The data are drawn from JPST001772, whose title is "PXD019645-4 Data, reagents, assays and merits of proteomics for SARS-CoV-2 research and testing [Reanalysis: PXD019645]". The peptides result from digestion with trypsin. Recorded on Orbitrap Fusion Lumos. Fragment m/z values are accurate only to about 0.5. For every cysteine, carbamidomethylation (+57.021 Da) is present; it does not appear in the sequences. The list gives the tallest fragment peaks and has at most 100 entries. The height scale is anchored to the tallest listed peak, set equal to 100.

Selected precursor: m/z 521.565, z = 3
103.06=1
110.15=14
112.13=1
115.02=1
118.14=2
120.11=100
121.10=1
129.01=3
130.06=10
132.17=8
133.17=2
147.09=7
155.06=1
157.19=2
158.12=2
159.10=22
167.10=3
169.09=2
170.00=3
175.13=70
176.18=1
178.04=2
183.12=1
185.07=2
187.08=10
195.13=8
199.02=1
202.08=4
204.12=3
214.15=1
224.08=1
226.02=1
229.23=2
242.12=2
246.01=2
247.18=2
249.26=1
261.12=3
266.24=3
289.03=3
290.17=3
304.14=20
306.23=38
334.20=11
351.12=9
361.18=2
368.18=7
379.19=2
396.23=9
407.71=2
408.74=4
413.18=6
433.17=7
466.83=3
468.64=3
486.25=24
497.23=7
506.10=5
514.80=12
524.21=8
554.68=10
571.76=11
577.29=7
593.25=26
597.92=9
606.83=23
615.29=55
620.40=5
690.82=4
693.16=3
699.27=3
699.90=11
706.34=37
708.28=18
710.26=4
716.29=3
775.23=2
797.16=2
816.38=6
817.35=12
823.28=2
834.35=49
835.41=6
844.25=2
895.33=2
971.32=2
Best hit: FWSNGHQLCEER
Posterior probability: 0.99
Chemical formula: C67H95N21O21S | Cleavages seen: 10 of 11 | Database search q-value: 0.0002
Explained peaks: imm. F = 120.11, y1 = 175.13, y10++ = 615.29, y6 = 834.35, a2 = 306.23, y5 = 706.34, y4 = 593.25, imm. W = 159.10, y2 = 304.14, y11++ = 708.28, imm. H = 110.15, y8++ = 514.80, y6-NH3 = 817.35, b2 = 334.20, y9++ = 571.76, y3 = 433.17, y6-H2O = 816.38, y6 iso1 = 835.41, y1-NH3 = 158.12